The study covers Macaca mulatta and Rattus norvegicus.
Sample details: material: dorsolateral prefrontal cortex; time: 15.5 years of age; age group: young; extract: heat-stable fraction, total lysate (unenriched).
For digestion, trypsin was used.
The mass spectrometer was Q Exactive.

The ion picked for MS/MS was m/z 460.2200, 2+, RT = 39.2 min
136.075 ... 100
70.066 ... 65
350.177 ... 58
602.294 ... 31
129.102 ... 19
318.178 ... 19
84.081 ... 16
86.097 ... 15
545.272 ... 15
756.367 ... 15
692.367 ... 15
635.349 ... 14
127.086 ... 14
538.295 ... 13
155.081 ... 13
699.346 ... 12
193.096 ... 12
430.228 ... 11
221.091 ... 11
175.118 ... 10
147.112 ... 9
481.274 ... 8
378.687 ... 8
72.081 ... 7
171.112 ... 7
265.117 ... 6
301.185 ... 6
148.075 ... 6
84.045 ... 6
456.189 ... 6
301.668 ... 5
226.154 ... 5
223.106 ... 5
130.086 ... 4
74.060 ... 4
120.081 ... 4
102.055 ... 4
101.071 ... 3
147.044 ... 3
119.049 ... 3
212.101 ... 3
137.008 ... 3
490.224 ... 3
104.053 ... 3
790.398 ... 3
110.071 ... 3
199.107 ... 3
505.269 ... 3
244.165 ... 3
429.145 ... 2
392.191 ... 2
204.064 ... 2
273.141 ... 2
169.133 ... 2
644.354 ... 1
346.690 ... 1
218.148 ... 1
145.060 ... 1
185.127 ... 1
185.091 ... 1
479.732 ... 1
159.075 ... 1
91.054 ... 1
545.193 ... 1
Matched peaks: [(147.112, "y1"), (244.165, "y2"), (301.185, "y3"), (545.272, "y5"), (273.141, "y5 2+"), (602.294, "y6"), (699.346, "y7"), (350.177, "y7 2+"), (756.367, "y8"), (378.687, "y8 2+"), (221.091, "b2"), (129.102, "y1-H2O"), (130.086, "y1-NH3"), (226.154, "y2-H2O"), (481.274, "y5-CH4SO"), (538.295, "y6-CH4SO"), (635.349, "y7-CH4SO"), (318.178, "y7-CH4SO 2+"), (692.367, "y8-CH4SO"), (346.690, "y8-CH4SO 2+"), (193.096, "a2"), (127.086, "internal GP-CO"), (155.081, "internal GP"), (212.101, "internal GPG"), (456.189, "internal PGPM(ox)G"), (70.066, "immonium P"), (84.081, "immonium K-NH3"), (104.053, "immonium M"), (136.075, "immonium Y")]
Possible identities:
* YGPGPM(ox)GPK, very high, 99%
Modified residues: oxidation on M6
Intensity explained: 79%
Cleavages seen: 7 of 8
Precursor neutral mass: 918.425 Da
Order not fixed by the main ion series: P5-M6